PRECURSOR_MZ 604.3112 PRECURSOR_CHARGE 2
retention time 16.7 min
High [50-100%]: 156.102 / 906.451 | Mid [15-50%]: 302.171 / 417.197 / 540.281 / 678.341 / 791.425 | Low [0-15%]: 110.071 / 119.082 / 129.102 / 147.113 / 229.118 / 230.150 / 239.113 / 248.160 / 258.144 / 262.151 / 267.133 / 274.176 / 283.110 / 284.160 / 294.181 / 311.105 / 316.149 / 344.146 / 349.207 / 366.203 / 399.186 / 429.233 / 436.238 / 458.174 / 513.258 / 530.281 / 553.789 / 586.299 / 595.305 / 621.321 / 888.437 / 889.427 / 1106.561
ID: TK[Lactyl]DLGGQSTTK (fairly confident, 90%)
Mods: lactylation on K2
Mass error: -1.1 ppm
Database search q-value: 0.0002
From protein: Isocitrate dehydrogenase [NAD] subunit, mitochondrial (LOC113203485, A0A6J1S5F6)
Position in protein: 361-371
Measured neutral mass: 1206.608 Da
Assigned peaks: 147.113: y1 | 248.160: y2 | 349.207: y3 | 436.238: y4 | 621.321: y6 | 678.341: y7 | 791.425: y8 | 906.451: y9 | 1106.561: y10 | 553.789: y10²⁺ | 302.171: b2 | 417.197: b3 | 530.281: b4 | 129.102: y1-H2O | 230.150: y2-H2O | 888.437: y9-H2O | 889.427: y9-NH3 | 284.160: b2-H2O | 399.186: b3-H2O | 513.258: b4-NH3 | 274.176: a2 | 595.305: precursor-H2O²⁺ | 229.118: internal DL | 316.149: internal K[Lactyl]D | 429.233: internal K[Lactyl]DL

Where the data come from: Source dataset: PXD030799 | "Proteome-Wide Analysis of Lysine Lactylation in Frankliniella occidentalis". The sample was prepared from Frankliniella sp. BIOUG14947-G11. Proteolytic enzyme: trypsin. Acquisition: HCD on Q Exactive HF.